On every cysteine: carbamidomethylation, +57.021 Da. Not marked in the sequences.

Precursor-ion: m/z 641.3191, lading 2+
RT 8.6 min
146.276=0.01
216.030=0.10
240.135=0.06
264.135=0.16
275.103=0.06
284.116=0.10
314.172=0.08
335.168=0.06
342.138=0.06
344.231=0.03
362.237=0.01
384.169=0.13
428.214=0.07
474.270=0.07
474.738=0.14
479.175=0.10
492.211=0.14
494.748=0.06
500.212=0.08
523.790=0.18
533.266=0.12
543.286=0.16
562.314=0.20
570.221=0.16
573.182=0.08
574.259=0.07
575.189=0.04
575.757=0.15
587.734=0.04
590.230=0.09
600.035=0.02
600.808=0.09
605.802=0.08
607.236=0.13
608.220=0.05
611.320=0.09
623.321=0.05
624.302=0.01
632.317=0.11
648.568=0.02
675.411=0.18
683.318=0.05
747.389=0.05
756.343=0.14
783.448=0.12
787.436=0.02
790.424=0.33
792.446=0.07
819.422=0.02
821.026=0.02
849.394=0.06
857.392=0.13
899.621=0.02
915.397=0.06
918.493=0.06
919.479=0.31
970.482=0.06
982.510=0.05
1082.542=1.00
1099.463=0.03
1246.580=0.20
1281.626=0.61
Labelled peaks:
314.172  internal IAQ(+0.98)
335.168  a3
344.231  y3-H2O
362.237  y3
492.211  b4
533.266  y9-NH3++
562.314  y5
605.802  y10++
607.236  b5
632.317  parent-H2O++
675.411  y6
790.424  y7
919.479  y8
1082.542  y9
1281.626  parent
Suggested sequence: AQYEDIAQ(+0.98)KSK - 0.95
Mods: deamidation on Q8; Chemical formula: C55H88N14O21; Calculated monoisotopic mass: 1280.6248 Da; Mass error: -0.9 ppm; Explained intensity: 48%; Cleavages seen: 7 of 10; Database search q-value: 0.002; Precursor neutral mass: 1280.624 Da

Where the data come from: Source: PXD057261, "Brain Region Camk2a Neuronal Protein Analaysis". The sample was taken from Mus musculus. Recorded for this sample: extract: BONCAT-labelled protein enrichment (DBCO beads). Peptides were generated by digestion with trypsin. Acquisition instrument: timsTOF Pro.